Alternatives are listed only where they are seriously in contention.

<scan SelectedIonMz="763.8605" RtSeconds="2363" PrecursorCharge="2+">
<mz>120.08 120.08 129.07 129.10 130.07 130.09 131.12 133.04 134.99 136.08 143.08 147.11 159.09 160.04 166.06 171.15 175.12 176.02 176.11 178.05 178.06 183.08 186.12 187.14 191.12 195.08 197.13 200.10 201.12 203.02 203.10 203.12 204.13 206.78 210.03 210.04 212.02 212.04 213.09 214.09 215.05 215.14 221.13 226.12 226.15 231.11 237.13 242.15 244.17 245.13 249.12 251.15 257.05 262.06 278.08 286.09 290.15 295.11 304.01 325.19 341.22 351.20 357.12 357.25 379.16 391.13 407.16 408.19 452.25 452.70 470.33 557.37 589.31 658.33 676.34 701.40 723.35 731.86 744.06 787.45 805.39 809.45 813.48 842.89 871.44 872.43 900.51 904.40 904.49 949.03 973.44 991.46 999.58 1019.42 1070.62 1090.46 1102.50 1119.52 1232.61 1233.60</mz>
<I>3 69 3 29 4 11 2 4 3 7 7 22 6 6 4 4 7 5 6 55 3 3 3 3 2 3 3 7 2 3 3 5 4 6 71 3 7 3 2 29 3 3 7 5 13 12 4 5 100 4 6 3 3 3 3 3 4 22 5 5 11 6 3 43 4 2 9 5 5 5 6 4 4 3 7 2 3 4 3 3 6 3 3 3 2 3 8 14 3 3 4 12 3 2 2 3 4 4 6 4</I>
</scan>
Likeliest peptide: FM(+15.99)LQWESHTFGK
P(correct): 99%
Mods: oxidation on M2
Chemical formula: C71H99N17O19S
Theoretical neutral mass: 1525.7024 Da
Mass error: +2.7 ppm
Protein match: NACHT, LRR and PYD domains-containing protein 11 (NLRP11, P59045)
Measured neutral mass: 1525.706 Da
Annotated peaks:
120.08: immonium F
129.10: y1-H2O
130.09: y1-NH3
147.11: y1
159.09: immonium W
186.12: y2-H2O
204.13: y2
231.11: b2-CH4SO
295.11: b2
351.20: y3
408.19: b3
452.25: y4
589.31: y5
658.33: y6-H2O
676.34: y6
731.86: prec-CH4SO 2+
805.39: y7
991.46: y8
1102.50: y9-NH3
1119.52: y9
1232.61: y10

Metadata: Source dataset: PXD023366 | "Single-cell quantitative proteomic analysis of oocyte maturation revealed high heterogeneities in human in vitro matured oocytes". The sample material stems from Homo sapiens. Conditions of this sample: material: oocyte (single cell); time: metaphase II; treatment: in vivo maturation. Digestion protease: trypsin. Precursors were fragmented using HCD; instrument: Q Exactive HF.